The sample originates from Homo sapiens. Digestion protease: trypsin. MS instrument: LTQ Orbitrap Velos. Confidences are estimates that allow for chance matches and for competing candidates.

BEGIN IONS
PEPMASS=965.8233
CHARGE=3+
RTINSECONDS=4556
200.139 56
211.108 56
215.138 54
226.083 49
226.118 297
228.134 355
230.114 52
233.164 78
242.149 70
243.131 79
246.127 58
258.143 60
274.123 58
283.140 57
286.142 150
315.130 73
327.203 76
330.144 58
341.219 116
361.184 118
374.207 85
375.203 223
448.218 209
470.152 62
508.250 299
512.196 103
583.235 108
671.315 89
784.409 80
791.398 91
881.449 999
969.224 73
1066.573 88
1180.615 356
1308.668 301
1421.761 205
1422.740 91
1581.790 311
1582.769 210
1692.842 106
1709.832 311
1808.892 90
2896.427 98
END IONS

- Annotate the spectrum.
  y3 at 361.184; y4 at 508.250; y5 at 671.315; y6 at 784.409; y7 at 881.449; y8 at 1066.573; y9 at 1180.615; y10 at 1308.668; y11 at 1421.761; y12 at 1581.790; y12++ at 791.398; y13 at 1709.832; y14 at 1808.892; b3 at 286.142; y13-NH3 at 1692.842; b5-NH3 at 512.196; b6-NH3 at 583.235; a3 at 258.143; LN-CO internal at 200.139; LN internal at 228.134; IQ internal at 242.149; C(cam)I-CO internal at 246.127; C(cam)I internal at 274.123; ENA internal at 315.130; NLV internal at 327.203; LNL internal at 341.219; PLY internal at 374.207; FLN internal at 375.203

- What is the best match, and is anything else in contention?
  GDLENAFLNLVQC(cam)IQNK(cam)PLYFADR
Probability: 0.90

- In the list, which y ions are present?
  y3, y4, y5, y6, y7, y8, y9, y10, y11, y12, y13 and y14.

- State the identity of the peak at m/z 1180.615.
  The annotation at m/z 1180.615 is y9, which stands for the last 9 residues (NKPLYFADR), charge 1+.

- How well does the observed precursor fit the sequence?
  Since the calculated m/z is 965.8201, the error works out to +3.3 ppm.